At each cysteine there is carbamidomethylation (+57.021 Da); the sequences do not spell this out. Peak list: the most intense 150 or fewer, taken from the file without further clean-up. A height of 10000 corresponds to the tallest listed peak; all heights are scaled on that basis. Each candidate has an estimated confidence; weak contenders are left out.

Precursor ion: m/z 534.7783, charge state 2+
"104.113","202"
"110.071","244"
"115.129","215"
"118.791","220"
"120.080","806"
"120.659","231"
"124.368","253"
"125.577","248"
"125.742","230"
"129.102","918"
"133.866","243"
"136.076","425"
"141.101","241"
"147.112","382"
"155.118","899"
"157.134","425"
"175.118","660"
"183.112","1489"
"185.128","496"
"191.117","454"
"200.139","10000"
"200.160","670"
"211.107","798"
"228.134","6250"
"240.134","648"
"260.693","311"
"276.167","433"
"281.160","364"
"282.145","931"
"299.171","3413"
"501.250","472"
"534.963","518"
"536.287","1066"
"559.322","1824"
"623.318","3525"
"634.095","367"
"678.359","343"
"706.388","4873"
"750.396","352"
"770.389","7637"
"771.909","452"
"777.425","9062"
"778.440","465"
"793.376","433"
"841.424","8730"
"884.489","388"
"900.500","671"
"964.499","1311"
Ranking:
- INALFM[+15.9949]STR | 75%
- another sequence or form | 25%
Observed mass: 1067.542 Da
Assigned peaks: 200.139 (a(2)), 777.425 (y(7)-CH4SO), 841.424 (y(7)), 770.389 (y(6)), 228.134 (b(2)), 706.388 (y(6)-CH4SO), 299.171 (b(3)), 559.322 (b(5)), 282.145 (b(3)-NH3), 120.080 (imm(F)), 211.107 (b(2)-NH3), 175.118 (y(1)), 185.128 (internal AL), 276.167 (y(2)), 157.134 (internal AL-CO), 281.160 (b(3)-H2O)

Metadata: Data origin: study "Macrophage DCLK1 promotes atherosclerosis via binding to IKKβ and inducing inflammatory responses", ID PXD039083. The sample analysed here came from Homo sapiens. Recorded for this sample: strain: HEK293T; material: cell lysate immunoprecipitate; genotype: Flag-DCLK1 overexpression; extract: co-immunoprecipitation. Protease used: trypsin. Instrument and fragmentation method: Q Exactive Plus, HCD.